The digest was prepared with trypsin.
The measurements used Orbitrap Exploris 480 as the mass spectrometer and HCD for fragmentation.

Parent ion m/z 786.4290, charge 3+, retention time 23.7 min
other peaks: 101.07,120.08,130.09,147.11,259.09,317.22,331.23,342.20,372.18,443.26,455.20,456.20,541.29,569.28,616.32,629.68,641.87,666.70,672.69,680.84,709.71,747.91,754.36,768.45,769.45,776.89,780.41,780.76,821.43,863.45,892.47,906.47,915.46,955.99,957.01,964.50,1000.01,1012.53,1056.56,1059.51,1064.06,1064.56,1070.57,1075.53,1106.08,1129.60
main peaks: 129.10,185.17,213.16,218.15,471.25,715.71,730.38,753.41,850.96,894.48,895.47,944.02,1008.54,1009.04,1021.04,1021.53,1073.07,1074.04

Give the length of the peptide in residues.
Peptide length = 21 residues.

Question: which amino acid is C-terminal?
Lysine, written K.

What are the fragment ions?
147.11 is y1+ +K, 218.15 is y2+ +A, 317.22 is y3+ +V, 863.45 is y8+, 1075.53 is y10+ +PD, 616.32 is y11++ +R, 680.84 is y12++ +E, 730.38 is y13++ +V, 850.96 is y15++ +KL, 894.48 is y16++ +S, 944.02 is y17++ +V, 1008.54 is y18++ +E, 672.69 is y18+++, 1073.07 is y19++ +E, 715.71 is y19+++, 1129.60 is y20++ +L, 753.41 is y20+++, 213.16 is b2+ +VL, 342.20 is b3+ +E, 471.25 is b4+ +E, 641.87 is b11++, 747.91 is b13++ +PD, 892.47 is b16++ +STT, 957.01 is b17++ +E, 1021.04 is b18++ +Q, 1070.57 is b19++ +V, 1106.08 is b20++ +A, 129.10 is y1-H2O+, 130.09 is y1-NH3+, 1000.01 is y18-NH3++, 1064.06 is y19-H2O++, 1064.56 is y19-NH3++, 1012.53 is b18-NH3++, 185.17 is a2+, 443.26 is a4+, 780.41 is prec-H2O+++, 780.76 is prec-NH3+++, 259.09 is internal EE, 101.07 is Q immonium, 1009.04 is y18++ isotope

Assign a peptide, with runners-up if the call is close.
VLEEVSKLVERPDSTTEQVAK (prob. 0.99)